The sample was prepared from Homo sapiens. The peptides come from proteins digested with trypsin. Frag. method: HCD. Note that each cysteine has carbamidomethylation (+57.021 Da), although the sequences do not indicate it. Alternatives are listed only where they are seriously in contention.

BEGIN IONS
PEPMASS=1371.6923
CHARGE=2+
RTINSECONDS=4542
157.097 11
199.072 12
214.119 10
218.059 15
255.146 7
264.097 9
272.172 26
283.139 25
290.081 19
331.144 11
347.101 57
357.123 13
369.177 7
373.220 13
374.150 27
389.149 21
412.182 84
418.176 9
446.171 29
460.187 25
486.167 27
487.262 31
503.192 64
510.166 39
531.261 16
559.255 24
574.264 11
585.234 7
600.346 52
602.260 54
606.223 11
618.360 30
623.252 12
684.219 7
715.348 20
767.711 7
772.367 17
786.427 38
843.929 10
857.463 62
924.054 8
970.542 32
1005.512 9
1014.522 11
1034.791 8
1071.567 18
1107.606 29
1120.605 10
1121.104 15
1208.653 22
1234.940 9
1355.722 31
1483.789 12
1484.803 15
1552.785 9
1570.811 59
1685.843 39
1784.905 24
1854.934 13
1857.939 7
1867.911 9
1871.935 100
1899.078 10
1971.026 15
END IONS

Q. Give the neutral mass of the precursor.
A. M = (m/z − 1.00728) × 2 = 2741.370 Da.

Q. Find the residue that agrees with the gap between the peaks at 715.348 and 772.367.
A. They sit 57.019 apart, and that matches glycine (G) (residue mass 57.021).

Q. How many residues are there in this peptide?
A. Peptide length = 24 residues.

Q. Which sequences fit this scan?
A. [Carbamyl]-LGCEVLGVSVDSQFTHLAWINTPR
Reliability: 99%

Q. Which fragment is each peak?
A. 157.097 b1; 214.119 b2; 218.059 GC internal; 255.146 y2-NH3; 272.172 y2; 290.081 CE internal; 347.101 GCE internal; 373.220 y3; 374.150 b3; 389.149 CEV internal; 446.171 GCEV internal; 487.262 y4; 503.192 b4; 574.264 a5; 600.346 y5; 602.260 b5; 715.348 b6; 772.367 b7; 786.427 y6; 857.463 y7; 970.542 y8; 1005.512 y18-H2O^2; 1014.522 y18^2; 1107.606 y9; 1120.605 y20^2; 1121.104 y20^2 13C; 1208.653 y10; 1355.722 y11; 1483.789 y12; 1484.803 y12 13C; 1570.811 y13; 1685.843 y14; 1784.905 y15; 1867.911 b17-H2O; 1871.935 y16; 1971.026 y17